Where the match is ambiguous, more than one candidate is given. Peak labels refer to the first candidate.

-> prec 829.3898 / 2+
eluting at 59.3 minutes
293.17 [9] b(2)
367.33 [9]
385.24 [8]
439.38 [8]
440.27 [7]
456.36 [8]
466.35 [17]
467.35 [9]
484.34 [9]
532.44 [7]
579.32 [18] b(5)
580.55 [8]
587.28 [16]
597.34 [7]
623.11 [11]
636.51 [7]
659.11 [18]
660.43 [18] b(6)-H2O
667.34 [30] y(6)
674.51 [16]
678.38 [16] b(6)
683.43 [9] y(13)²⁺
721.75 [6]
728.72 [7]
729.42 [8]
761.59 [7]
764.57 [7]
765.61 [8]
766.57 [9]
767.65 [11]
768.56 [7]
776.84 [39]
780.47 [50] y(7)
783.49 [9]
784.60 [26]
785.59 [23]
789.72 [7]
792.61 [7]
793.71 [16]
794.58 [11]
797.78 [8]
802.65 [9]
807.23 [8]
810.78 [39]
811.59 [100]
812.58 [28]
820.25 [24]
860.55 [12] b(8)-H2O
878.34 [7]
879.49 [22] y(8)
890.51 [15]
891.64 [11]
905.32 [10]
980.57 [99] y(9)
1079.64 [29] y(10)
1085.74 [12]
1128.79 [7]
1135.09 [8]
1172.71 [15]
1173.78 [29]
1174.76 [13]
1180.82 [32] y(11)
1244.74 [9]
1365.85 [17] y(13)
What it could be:
- YEGQTVTVLC[Carbamidomethyl]EGSSK (confident)
Formula: C69H112N18O27S | Calculated monoisotopic mass: 1656.7665 Da | Bond coverage: 7 of 14 | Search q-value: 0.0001 | Organism: Staphylococcus aureus | Order not fixed by the main ion series: Y1-E2, G3-Q4, C10-K15

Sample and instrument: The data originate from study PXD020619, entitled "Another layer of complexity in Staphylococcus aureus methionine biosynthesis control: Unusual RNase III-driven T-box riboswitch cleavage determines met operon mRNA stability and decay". The sample material stems from Staphylococcus aureus subsp. aureus str. Newman. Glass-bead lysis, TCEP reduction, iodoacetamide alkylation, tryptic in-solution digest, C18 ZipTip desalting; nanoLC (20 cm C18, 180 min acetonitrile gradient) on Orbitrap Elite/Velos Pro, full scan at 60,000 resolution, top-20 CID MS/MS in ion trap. Digestion enzyme: trypsin. For these spectra the fragmentation method was CID. Fragment masses are of low resolution, good to about 0.5 m/z.